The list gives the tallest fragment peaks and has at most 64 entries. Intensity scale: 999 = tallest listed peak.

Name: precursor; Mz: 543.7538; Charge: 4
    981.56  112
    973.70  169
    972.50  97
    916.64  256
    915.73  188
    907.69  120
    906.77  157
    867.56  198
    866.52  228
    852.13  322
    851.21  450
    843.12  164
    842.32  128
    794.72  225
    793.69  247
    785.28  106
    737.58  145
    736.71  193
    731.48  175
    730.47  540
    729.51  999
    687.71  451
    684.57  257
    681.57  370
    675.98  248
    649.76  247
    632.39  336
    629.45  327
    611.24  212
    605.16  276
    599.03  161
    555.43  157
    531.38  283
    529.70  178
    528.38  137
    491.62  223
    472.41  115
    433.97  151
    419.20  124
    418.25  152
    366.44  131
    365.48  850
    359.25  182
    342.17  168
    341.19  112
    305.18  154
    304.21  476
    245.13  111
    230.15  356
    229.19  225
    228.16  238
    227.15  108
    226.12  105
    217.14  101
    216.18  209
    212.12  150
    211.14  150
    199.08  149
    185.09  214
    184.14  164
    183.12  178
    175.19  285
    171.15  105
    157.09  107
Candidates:
- INNEDN(+0.98)SQFKDHPTLNER: 40%
- INNEDNSQ(+0.98)FKDHPTLNER: 25%
- INN(+0.98)EDNSQFKDHPTLNER: 15%
- IN(+0.98)NEDNSQFKDHPTLNER: 10%
Protein: Serine/threonine-protein kinase tousled-like 1 (TLK1, Q9UKI8)
Protein's organism: Homo sapiens
Peak assignments, assuming the first:
    981.56  112 = y8
    973.70  169 = ?
    972.50  97 = ?
    916.64  256 = ?
    915.73  188 = ?
    907.69  120 = ?
    906.77  157 = ?
    867.56  198 = ?
    866.52  228 = y7
    852.13  322 = ?
    851.21  450 = y14++
    843.12  164 = ?
    842.32  128 = ?
    794.72  225 = ?
    793.69  247 = ?
    785.28  106 = ?
    737.58  145 = ?
    736.71  193 = y12++
    731.48  175 = ?
    730.47  540 = y6 13C
    729.51  999 = y6
    687.71  451 = ?
    684.57  257 = ?
    681.57  370 = ?
    675.98  248 = ?
    649.76  247 = ?
    632.39  336 = y5
    629.45  327 = ?
    611.24  212 = ?
    605.16  276 = ?
    599.03  161 = ?
    555.43  157 = y9++
    531.38  283 = y4
    529.70  178 = ?
    528.38  137 = ?
    491.62  223 = ?
    472.41  115 = ?
    433.97  151 = y7++
    419.20  124 = ?
    418.25  152 = y3
    366.44  131 = ?
    365.48  850 = y6++
    359.25  182 = ?
    342.17  168 = b3
    341.19  112 = ?
    305.18  154 = ?
    304.21  476 = y2
    245.13  111 = ?
    230.15  356 = ?
    229.19  225 = ?
    228.16  238 = b2
    227.15  108 = ?
    226.12  105 = ?
    217.14  101 = ?
    216.18  209 = ?
    212.12  150 = ?
    211.14  150 = b2-NH3
    199.08  149 = ?
    185.09  214 = ?
    184.14  164 = ?
    183.12  178 = ?
    175.19  285 = y1
    171.15  105 = ?
    157.09  107 = ?

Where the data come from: Species: Homo sapiens. The sample: strain: HEK293T; material: cells; treatment: tandem affinity purification with SFB-TLK1 bait; extract: streptavidin and S-protein affinity purified complexes. Proteolytic enzyme: trypsin. Mass spectrometer: Orbitrap Fusion Lumos. Low-resolution MS/MS; allow 0.5 m/z on fragment masses.